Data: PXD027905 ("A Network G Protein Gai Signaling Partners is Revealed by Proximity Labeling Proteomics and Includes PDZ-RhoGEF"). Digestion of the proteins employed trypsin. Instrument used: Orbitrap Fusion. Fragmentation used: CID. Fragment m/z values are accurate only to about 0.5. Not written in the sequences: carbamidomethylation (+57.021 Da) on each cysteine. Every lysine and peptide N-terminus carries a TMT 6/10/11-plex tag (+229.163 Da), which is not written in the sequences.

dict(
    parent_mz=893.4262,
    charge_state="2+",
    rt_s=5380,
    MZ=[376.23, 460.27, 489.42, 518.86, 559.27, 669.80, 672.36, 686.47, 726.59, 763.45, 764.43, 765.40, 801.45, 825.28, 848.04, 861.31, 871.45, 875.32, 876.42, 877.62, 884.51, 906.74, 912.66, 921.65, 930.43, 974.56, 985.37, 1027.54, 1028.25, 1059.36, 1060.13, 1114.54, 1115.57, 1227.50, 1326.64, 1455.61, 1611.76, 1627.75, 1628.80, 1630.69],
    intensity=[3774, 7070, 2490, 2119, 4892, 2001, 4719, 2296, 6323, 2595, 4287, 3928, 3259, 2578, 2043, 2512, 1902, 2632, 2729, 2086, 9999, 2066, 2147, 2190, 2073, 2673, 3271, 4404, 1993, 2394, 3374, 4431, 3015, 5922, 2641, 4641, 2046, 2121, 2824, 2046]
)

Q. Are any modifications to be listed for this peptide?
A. None to report.

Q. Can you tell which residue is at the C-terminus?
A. Arginine (R).

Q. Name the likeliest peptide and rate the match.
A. TEVIECGNYCGVR
Confidence: 0.99

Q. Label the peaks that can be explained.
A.
460.27  b2
559.27  b3
672.36  b4
801.45  b5
825.28  y7
884.51  precursor-18(2+)
985.37  y8
1114.54  y9 or b8-18
1227.50  y10
1326.64  y11
1455.61  y12
1611.76  b12

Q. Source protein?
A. Sterile alpha motif domain-containing protein 9 (SAMD9, Q5K651), residues 970 to 982.